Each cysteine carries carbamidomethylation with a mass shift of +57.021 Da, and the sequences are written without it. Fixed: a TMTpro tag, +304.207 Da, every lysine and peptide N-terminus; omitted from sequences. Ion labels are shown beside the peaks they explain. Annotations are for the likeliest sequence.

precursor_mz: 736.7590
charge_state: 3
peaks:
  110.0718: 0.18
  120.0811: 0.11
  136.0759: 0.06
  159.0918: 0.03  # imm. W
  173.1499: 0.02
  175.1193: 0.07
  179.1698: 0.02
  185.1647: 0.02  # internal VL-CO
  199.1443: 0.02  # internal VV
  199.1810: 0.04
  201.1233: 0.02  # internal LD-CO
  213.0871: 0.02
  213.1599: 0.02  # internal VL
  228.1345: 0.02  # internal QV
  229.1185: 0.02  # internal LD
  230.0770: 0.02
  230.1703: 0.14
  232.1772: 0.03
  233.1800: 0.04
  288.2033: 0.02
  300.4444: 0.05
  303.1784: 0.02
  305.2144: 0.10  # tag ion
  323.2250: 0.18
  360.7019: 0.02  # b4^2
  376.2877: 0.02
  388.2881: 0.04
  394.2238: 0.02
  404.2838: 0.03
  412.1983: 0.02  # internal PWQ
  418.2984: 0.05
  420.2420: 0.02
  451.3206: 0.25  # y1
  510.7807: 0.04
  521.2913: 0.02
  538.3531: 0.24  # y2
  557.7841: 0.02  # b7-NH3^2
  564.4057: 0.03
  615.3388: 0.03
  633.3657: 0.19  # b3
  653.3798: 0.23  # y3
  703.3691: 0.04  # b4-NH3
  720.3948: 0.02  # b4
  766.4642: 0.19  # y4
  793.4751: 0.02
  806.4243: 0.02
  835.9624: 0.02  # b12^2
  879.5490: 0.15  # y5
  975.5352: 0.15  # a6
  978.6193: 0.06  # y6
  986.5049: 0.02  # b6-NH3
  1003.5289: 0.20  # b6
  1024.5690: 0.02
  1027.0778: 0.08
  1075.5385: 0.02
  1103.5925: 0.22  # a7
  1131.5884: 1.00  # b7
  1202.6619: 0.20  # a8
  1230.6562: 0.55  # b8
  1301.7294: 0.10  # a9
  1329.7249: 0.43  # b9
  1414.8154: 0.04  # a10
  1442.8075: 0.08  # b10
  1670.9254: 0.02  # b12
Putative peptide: RGDSPWQVVLLDSK
Confidence: 99%
Formula: C87[13C]14H164N22[15N]4O28; Theoretical neutral mass: 2207.2559 Da; Precursor mass error: -0.4 ppm; Cleavages seen: 10 of 13; Protein match: Vitamin K-dependent protein C (PROC, P04070); Protein positions: 220-233; Species: Homo sapiens

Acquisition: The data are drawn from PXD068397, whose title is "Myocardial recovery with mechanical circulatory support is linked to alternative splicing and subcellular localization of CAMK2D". Species sampled: Homo sapiens. The protein sample was treated with trypsin for digestion. MS used: Q Exactive HF-X. Multiply charged fragments may be listed at their singly charged m/z, since the data were charge-deconvoluted.